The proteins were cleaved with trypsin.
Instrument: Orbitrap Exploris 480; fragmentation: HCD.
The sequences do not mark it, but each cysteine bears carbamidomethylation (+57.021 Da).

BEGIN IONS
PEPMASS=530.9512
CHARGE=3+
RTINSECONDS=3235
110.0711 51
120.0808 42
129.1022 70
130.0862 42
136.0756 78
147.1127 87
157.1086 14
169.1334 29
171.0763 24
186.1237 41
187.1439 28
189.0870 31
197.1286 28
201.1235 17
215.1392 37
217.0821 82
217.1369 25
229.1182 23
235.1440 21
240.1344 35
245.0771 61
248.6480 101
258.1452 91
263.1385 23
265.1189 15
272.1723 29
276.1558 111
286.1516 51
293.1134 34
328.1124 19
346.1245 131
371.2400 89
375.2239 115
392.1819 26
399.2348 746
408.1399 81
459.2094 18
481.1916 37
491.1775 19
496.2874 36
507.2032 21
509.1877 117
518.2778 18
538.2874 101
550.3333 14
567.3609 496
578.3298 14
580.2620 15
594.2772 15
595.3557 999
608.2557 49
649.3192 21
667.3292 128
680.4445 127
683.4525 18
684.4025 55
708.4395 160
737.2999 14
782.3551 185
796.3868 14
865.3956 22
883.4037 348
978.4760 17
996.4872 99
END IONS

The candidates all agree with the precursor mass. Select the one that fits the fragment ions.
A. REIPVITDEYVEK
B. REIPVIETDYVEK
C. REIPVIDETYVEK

Choose A, REIPVITDEYVEK.

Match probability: 99%
Labelled peaks: b5 (595.3557), b3 (399.2348), a5 (567.3609), y7 (883.4037), y6 (782.3551), b6 (708.4395), int(TDE) (346.1245), y5 (667.3292), a6 (680.4445), int(TDEY) (509.1877), y3 (375.2239), y2 (276.1558), y4 (538.2874), b4++ (248.6480), y8 (996.4872), y2-H2O (258.1452), a3 (371.2400), y1 (147.1127), int(TD) (217.0821), int(DEY) (408.1399), imm(Y) (136.0756), y1-H2O (129.1022), int(DE) (245.0771), b2 (286.1516), y1-NH3 (130.0862), int(IT) (215.1392), b4 (496.2874), b4-NH3++ (240.1344), int(EY) (293.1134), int(TD-CO) (189.0870), int(PV-CO) (169.1334), int(IT-CO) (187.1439), int(PV) (197.1286), int(EYV) (392.1819), int(VE) (229.1182), int(YV) (263.1385), y7-H2O (865.3956), int(YV-CO) (235.1440), y5-H2O (649.3192), int(TDE-H2O) (328.1124), int(ITDE) (459.2094), b9-H2O++ (518.2778), y8-H2O (978.4760), int(VE-CO) (201.1235), int(EY-CO) (265.1189), b5-NH3 (578.3298)